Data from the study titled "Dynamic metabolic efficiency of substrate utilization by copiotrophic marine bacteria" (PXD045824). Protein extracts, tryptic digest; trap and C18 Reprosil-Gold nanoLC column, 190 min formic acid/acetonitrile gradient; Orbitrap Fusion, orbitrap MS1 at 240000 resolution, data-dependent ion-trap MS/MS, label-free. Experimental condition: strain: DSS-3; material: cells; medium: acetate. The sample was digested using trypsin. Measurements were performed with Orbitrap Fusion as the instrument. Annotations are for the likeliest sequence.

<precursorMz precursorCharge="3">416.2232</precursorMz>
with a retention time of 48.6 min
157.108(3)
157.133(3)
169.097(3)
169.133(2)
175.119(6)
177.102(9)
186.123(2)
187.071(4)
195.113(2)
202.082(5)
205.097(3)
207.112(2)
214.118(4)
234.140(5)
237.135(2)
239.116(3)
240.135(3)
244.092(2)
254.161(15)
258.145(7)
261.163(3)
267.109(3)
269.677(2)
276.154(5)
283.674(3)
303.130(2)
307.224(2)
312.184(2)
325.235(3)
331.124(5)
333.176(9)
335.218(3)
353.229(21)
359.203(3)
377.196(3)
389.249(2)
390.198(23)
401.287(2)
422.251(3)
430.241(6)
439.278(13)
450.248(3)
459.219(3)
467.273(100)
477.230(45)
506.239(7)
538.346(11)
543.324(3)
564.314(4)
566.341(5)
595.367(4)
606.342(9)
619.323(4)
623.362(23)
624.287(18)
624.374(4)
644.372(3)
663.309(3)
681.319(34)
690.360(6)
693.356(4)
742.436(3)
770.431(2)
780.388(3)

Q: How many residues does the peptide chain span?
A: Its length is 12 residues.

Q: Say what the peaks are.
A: 276.154 y2, 333.176 y3, 390.198 y4, 477.230 y5, 239.116 y5++, 681.319 y7, 780.388 y8, 254.161 b2, 353.229 b3, 467.273 b4, 234.140 b4++, 566.341 b5, 283.674 b5++, 623.362 b6, 312.184 b6++, 770.431 b7, 258.145 y2-H2O, 459.219 y5-H2O, 663.309 y7-H2O, 237.135 b2-NH3, 335.218 b3-H2O, 450.248 b4-NH3, 606.342 b6-NH3, 325.235 a3, 439.278 a4, 538.346 a5, 595.367 a6, 742.436 a7, 177.102 int GF-CO, 187.071 int GE, 202.082 int SGG, 205.097 int GF, 244.092 int GGE, 331.124 int SGGE

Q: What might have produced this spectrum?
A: RPVNVGFSGGEK, 99%
Probable second peptide in the scan: AAAIEAMR, 2+, precursor 416.72. Ions: 175.119 y1, 214.118 b3, 377.196 y3, 506.239 y4, 619.323 y5, 690.360 y6